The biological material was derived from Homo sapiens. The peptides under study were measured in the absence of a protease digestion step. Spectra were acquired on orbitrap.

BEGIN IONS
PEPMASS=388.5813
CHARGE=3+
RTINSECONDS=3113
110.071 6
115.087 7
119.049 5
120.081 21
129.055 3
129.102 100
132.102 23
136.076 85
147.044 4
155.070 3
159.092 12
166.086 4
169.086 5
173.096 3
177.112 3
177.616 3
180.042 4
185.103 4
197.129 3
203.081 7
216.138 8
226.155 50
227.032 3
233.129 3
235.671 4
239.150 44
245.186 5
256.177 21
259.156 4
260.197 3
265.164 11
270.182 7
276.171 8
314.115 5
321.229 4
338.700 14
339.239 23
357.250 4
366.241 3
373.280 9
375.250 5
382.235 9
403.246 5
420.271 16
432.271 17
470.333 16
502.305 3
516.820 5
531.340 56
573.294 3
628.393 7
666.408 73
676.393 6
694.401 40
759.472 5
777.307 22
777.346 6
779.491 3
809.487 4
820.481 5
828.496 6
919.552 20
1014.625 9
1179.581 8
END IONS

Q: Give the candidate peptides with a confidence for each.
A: VRFKYPKLI [99%]

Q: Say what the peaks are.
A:
* 120.081 = b2-NH3 2+
* 132.102 = y1
* 136.076 = Imm-Y
* 226.155 = int(PK)
* 235.671 = y4 2+
* 239.150 = b2-NH3
* 245.186 = y2
* 256.177 = b2
* 276.171 = int(FK)
* 338.700 = b5-H2O 2+
* 339.239 = int(PKL)
* 373.280 = y3
* 375.250 = a3
* 403.246 = b3
* 432.271 = int(RFK)
* 470.333 = y4
* 502.305 = int(YPKL)
* 516.820 = b8 2+
* 531.340 = b4
* 666.408 = a5
* 676.393 = b5-H2O
* 694.401 = b5
* 919.552 = b7
* 1014.625 = b8-H2O

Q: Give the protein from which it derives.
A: Epoxide hydrolase 1 (EPHX1, P07099), residues 413 to 421.

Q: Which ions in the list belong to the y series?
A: y1, y2, y3 and y4.

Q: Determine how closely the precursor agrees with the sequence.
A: Calculated m/z 388.5815 implies an error of -0.5 ppm.